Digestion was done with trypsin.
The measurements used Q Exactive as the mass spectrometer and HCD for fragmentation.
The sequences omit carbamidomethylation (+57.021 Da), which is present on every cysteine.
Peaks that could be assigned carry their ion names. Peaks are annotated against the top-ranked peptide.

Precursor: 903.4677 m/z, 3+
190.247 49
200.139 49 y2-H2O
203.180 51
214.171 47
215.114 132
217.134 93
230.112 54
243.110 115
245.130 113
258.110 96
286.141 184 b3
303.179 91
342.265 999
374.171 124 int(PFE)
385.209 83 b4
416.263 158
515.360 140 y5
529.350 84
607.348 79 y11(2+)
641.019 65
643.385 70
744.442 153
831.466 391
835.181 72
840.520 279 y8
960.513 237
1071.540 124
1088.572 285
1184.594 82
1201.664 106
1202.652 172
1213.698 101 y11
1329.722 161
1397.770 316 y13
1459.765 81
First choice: DGLVANQNSANNLPSPFEPLDAIIAK
Assignment confidence: 0.60
Observed mass: 2707.381 Da